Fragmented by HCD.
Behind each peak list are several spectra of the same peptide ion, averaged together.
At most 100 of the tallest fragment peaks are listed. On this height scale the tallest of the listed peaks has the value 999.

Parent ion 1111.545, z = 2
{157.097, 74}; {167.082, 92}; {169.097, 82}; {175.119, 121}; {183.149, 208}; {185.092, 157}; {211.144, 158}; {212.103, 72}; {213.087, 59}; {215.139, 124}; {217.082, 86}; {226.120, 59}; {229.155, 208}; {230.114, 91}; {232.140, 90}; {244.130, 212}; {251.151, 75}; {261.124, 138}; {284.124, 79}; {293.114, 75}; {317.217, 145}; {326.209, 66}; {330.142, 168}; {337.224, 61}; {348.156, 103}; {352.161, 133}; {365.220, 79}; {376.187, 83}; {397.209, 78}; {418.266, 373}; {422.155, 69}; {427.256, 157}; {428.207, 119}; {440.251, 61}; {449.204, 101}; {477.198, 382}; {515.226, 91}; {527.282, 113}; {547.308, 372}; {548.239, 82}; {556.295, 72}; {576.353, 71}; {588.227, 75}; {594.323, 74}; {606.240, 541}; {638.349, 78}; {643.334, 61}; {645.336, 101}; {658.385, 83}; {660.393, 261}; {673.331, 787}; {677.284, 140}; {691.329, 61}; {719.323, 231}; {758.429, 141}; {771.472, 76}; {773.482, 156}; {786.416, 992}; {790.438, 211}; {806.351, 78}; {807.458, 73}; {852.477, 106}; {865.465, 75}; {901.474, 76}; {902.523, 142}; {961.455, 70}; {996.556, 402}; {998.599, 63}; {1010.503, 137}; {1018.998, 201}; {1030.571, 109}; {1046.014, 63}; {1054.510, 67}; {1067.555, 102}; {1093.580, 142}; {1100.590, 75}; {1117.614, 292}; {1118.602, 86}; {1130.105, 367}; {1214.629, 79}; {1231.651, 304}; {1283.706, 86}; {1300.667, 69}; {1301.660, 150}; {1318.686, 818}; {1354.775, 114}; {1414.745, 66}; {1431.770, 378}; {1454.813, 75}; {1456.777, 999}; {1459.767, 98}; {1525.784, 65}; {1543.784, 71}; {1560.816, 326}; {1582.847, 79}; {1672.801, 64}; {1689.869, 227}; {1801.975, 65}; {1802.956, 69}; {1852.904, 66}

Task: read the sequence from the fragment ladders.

In neutral form, the 2+ precursor at m/z 1111.545 has a mass of 2221.075 Da.

The y-ion series, read from the C-terminus, with a start of 19.018 (water plus a proton):
y 317.217: +298.199 = a stretch of undetermined residues
y 418.266: +101.049 = T
y 547.308: +129.042 = E
y 660.393: +113.085 = L/I
y 773.482: +113.089 = L/I
y 902.523: +129.041 = E
y 1030.571: +128.048 = Q
y 1117.614: +87.043 = S
y 1231.651: +114.037 = N
y 1318.686: +87.035 = S
y 1431.770: +113.084 = L/I
y 1560.816: +129.046 = E
y 1689.869: +129.053 = E
MH+ exceeds the last y ion by 532.21, corresponding to a stretch of undetermined residues

Sequence with mass gaps: [532.21]EELSNSQELLET[298.199]. Mass does not tell L from I, so L stands for either.

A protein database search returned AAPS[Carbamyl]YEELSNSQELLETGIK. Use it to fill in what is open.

532.21 Da is AAPS[Carbamyl]Y, whose residues add up to 532.228.
298.199 Da is GIK, whose residues add up to 298.200.
The whole peptide comes to 2221.075 Da, against 2221.075 measured.

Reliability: 99%
Peak identities: 317.22 [y3], 330.14 [NSQ internal], 352.16 [b4-H2O], 418.27 [y4], 422.16 [YEE internal], 515.23 [b5-H2O], 547.31 [y5], 660.39 [y6], 773.48 [y7], 902.52 [y8], 1030.57 [y9], 1100.59 [y10-NH3], 1117.61 [y10], 1118.60 [y10 isotope], 1214.63 [y11-NH3], 1231.65 [y11], 1300.67 [y12-H2O], 1301.66 [y12-NH3], 1318.69 [y12], 1414.75 [y13-NH3], 1431.77 [y13], 1543.78 [y14-NH3], 1560.82 [y14], 1672.80 [y15-NH3], 1689.87 [y15], 1852.90 [y16]